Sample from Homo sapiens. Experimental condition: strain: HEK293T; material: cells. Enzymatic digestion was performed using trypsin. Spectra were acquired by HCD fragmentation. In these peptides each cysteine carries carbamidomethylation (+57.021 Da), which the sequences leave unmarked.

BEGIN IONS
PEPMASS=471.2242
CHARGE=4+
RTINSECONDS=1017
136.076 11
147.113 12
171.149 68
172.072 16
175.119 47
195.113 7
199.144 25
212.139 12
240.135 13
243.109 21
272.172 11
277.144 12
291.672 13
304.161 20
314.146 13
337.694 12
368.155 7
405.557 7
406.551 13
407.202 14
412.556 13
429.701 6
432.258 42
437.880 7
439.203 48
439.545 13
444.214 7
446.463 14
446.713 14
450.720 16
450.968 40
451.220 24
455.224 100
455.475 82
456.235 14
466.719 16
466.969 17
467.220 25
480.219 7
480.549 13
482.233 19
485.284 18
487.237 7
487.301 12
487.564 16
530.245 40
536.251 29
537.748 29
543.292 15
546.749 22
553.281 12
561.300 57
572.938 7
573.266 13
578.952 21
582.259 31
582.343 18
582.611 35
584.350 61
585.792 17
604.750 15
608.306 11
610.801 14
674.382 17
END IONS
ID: M[Oxidation]KEQEKECELEKER (0.99)
Chemical formula: C75H128N22O30S2; Error: +3.7 ppm; Explained intensity: 44%; Bond coverage: 10 of 13; Protein match: Protein PRRC2C (PRRC2C, Q9Y520); Organism: Homo sapiens; Measured neutral mass: 1880.868 Da; Order taken from the database: E3-E5, C8-E9
Peak labels:
ion	m/z
y1	175.119
b2-CH4SO	212.139
y2	304.161
y5 2+	337.694
y3	432.258
precursor-CH4SO 4+	455.224
precursor-CH4SO 4+ iso1	455.475
precursor-H2O 4+	466.719
precursor-NH3 4+	466.969
precursor-NH3 4+ iso1	467.220
y7 2+	482.233
y12 3+	536.251
y8-H2O 2+	537.748
y4-H2O	543.292
y8 2+	546.749
y4	561.300
y13 3+	578.952
b9 2+	604.750
y9 2+	610.801
y5	674.382